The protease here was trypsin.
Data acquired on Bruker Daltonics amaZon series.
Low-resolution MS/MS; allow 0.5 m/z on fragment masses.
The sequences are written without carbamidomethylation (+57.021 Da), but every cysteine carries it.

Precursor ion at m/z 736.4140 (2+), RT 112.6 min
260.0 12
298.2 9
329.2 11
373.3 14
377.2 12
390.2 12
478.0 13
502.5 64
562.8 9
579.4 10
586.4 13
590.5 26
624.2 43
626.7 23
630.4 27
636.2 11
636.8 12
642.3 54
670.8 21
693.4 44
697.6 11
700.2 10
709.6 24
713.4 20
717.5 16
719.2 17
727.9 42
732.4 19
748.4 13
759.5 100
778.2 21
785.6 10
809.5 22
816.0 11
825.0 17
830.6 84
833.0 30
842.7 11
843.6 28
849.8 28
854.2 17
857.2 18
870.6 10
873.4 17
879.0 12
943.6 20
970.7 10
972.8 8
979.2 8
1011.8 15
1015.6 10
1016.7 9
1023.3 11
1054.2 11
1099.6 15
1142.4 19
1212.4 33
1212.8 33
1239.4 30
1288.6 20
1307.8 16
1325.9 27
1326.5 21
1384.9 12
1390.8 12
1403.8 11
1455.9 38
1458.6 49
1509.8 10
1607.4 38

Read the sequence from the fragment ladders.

For the precursor at m/z 736.4140 in charge state 2+, the neutral mass is 1470.813 Da.

y ladder from the C-terminus, baseline water + proton = 19.018:
y ion 373.3: +354.3 = a stretch that the mass alone does not identify
y ion 502.5: +129.2 = E
y ion 630.4: +127.9 = K/Q
y ion 759.5: +129.1 = E
y ion 830.6: +71.1 = A
y ion 943.6: +113.0 = L/I
y ion 1384.9: +441.3 = a stretch that the mass alone does not identify
Whole peptide (MH+) minus the last y ion: 86.9 = S

b series, read from the N-terminus, beginning at a proton (1.007):
b ion 642.3: +641.3 = a stretch that the mass alone does not identify
b ion 713.4: +71.1 = A
b ion 970.7: +257.3 = a gap that may be A + W, or C(+57.02) + P, or E + K/Q, or R + T (this step gives no order)
b ion 1099.6: +128.9 = E
b ion 1212.4: +112.8 = L/I
b ion 1325.9: +113.5 = L/I
Whole peptide (MH+, less water) minus the last b ion: 127.9 = K/Q

Combined: S<441.3>LAE(K/Q)ELL(K/Q). These steps give only the mass of each gap. L is written for L/I.

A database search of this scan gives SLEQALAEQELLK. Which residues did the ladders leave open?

Gap 441.3 -> LEQA (441.222)
Total: 1470.793 Da calculated, 1470.813 Da from the precursor.

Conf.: 99%
Peak identities: y3 at 373.3 | y4 at 502.5 | y5 at 630.4 | y6 at 759.5 | y7 at 830.6 | y8 at 943.6 | y12 at 1384.9 | b6 at 642.3 | b7 at 713.4 | b9 at 970.7 | b10 at 1099.6 | b11 at 1212.4 | b12 at 1325.9 | b12-H2O at 1307.8 | parent-H2O²⁺ at 727.9